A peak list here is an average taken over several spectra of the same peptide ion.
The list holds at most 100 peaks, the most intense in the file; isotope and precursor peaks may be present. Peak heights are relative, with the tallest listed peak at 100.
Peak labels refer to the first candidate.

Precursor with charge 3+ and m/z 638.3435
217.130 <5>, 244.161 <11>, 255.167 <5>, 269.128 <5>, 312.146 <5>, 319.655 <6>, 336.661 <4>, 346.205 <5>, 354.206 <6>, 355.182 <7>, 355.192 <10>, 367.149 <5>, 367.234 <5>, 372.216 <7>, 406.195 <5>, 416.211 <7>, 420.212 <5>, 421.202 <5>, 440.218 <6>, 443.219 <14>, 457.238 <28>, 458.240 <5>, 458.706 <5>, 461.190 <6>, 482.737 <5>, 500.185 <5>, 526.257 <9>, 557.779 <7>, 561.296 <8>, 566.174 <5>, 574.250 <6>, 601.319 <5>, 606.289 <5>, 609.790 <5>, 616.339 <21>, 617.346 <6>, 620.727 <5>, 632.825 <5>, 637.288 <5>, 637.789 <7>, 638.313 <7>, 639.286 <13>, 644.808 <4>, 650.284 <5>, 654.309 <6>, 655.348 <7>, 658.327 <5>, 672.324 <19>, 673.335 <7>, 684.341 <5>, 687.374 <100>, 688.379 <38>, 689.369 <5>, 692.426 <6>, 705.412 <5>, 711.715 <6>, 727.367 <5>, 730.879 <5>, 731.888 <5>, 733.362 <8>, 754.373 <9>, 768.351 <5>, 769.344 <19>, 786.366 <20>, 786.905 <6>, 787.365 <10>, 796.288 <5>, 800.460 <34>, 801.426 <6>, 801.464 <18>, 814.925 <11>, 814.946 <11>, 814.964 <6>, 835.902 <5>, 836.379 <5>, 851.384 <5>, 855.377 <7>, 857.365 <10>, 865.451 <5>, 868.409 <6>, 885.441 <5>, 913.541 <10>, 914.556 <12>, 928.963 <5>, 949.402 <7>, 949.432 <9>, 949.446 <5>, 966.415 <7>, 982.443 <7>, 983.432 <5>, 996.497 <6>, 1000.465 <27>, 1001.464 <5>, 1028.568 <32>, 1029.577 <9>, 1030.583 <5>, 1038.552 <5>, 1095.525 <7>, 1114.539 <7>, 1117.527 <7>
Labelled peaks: {"244.161": "y2", "372.216": "y3", "616.339": "y5", "687.374": "y6", "800.460": "y7", "913.541": "y8", "1028.568": "y9", "457.238": "b4", "672.324": "b6", "786.366": "b7", "885.441": "b8", "1000.465": "b9", "354.206": "y3-H2O", "355.192": "y3-NH3", "312.146": "b3-NH3", "440.218": "b4-NH3", "526.257": "b5-H2O", "654.309": "b6-H2O", "768.351": "b7-H2O", "769.344": "b7-NH3", "868.409": "b8-NH3", "982.443": "b9-H2O", "983.432": "b9-NH3", "1095.525": "b10-H2O", "416.211": "int. SLQS", "458.240": "b4 M+1", "617.346": "y5 M+1", "673.335": "b6 M+1", "688.379": "y6 M+1", "787.365": "b7 M+1", "801.464": "y7 M+1", "1001.464": "b9 M+1", "1029.577": "y9 M+1", "1030.583": "y9 M+2"}
Proposed sequence: QSLQSQNVDLLAMLQPK
Reliability: secure, 99%
Runners-up: none in contention
Mods: none
Monoisotopic mass: 1912.0088 Da
Explained intensity: 56%

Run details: The sample was taken from Zea mays. Peptides were fragmented with CID.